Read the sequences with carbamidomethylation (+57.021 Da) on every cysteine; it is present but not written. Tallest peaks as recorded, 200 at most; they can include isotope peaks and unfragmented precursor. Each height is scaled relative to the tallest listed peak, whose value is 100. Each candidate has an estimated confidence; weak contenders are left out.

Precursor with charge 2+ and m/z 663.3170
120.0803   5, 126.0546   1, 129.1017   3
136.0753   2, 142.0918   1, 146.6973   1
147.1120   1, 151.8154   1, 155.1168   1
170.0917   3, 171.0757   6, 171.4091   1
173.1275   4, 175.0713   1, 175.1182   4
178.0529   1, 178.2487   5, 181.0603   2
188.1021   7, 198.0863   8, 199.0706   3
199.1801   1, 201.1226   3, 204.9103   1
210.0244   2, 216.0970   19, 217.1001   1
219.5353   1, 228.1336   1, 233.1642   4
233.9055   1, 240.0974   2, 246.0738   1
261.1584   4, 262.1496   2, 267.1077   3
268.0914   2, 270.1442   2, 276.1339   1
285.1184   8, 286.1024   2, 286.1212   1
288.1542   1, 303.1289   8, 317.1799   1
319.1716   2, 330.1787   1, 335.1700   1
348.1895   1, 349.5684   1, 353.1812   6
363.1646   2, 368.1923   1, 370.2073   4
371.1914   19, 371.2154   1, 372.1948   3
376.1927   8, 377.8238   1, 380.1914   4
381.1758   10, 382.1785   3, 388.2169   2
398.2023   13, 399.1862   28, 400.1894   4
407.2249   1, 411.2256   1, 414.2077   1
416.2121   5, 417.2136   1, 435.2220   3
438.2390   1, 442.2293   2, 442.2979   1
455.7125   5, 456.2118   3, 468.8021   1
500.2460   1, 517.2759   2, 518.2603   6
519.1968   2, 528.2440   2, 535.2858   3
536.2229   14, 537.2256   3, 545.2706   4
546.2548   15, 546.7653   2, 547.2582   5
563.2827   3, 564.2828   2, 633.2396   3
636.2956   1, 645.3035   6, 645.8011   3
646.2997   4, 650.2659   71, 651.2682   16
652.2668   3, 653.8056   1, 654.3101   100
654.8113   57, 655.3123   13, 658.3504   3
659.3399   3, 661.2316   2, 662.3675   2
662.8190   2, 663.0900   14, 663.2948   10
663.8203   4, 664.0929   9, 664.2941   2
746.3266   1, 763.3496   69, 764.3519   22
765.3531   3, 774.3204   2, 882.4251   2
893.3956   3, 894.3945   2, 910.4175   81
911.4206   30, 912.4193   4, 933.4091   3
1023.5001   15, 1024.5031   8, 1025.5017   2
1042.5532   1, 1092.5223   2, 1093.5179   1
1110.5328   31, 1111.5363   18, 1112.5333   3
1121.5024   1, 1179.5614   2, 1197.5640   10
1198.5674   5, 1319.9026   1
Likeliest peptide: QSSLFINCGGSR (confidence 99%)
Modifications: only the fixed ones; Formula: C54H88N18O19S; Share of listed intensity explained: 81%; Order not shown by the fragments: none
Assigned peaks:
120.0803 → imm F
173.1275 → int(SL-CO)
175.0713 → int(SS)
175.1182 → y(1)+
188.1021 → a(2)+
198.0863 → b(2)-H2O+
199.0706 → b(2)-NH3+
201.1226 → int(SL)
216.0970 → b(2)+
217.1001 → b(2)+ isotope
228.1336 → int(IN)
233.1642 → int(LF-CO)
261.1584 → int(LF)
262.1496 → y(2)+
270.1442 → int(SSL-H2O)
285.1184 → b(3)-H2O+
286.1024 → b(3)-NH3+
286.1212 → b(3)-H2O+ isotope
288.1542 → int(SSL)
303.1289 → b(3)+
319.1716 → y(3)+
330.1787 → int(SLF-H2O)
348.1895 → int(SLF)
376.1927 → y(4)+
388.2169 → a(4)+
398.2023 → b(4)-H2O+
399.1862 → b(4)-NH3+
400.1894 → b(4)-NH3+ isotope
416.2121 → b(4)+
417.2136 → b(4)+ isotope
435.2220 → int(SSLF)
455.7125 → y(8)++
456.2118 → y(8)++ isotope
519.1968 → y(5)-NH3+
535.2858 → a(5)+
536.2229 → y(5)+
537.2256 → y(5)+ isotope
545.2706 → b(5)-H2O+
546.2548 → b(5)-NH3+
546.7653 → y(10)-H2O++
547.2582 → b(5)-NH3+ isotope
563.2827 → b(5)+
564.2828 → b(5)+ isotope
633.2396 → y(6)-NH3+
650.2659 → y(6)+
651.2682 → y(6)+ isotope
652.2668 → y(6)+ 2nd isotope
654.3101 → p-H2O++
654.8113 → p-H2O++ isotope
655.3123 → p-H2O++ 2nd isotope
658.3504 → b(6)-H2O+
659.3399 → b(6)-NH3+
746.3266 → y(7)-NH3+
763.3496 → y(7)+
764.3519 → y(7)+ isotope
765.3531 → y(7)+ 2nd isotope
893.3956 → y(8)-NH3+
894.3945 → y(8)-NH3+ isotope
910.4175 → y(8)+
911.4206 → y(8)+ isotope
912.4193 → y(8)+ 2nd isotope
933.4091 → b(8)-NH3+
1023.5001 → y(9)+
1024.5031 → y(9)+ isotope
1025.5017 → y(9)+ 2nd isotope
1092.5223 → y(10)-H2O+
1093.5179 → y(10)-H2O+ isotope
1110.5328 → y(10)+
1111.5363 → y(10)+ isotope
1112.5333 → y(10)+ 2nd isotope
1179.5614 → y(11)-H2O+
1197.5640 → y(11)+
1198.5674 → y(11)+ isotope

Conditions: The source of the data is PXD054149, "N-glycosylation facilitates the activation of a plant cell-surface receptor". Biological source: Arabidopsis thaliana. MIK2-HA immunopurified from 35S::MIK2-HA seedlings with anti-HA agarose, SDS-PAGE gel band in-gel trypsin digestion; nano-LC C18 60-min gradient, Orbitrap Fusion Lumos DDA with HCD-product-dependent EThcD for glycopeptides. Experimental condition: material: seedlings, MIK2-HA gel band; genotype: 35S::MIK2-HA overexpression; time: 2 weeks; medium: 1/2 MS plates; extract: anti-HA immunoprecipitation, in-gel trypsin digest. Cleaved with trypsin. Setup: Orbitrap Fusion Lumos, HCD.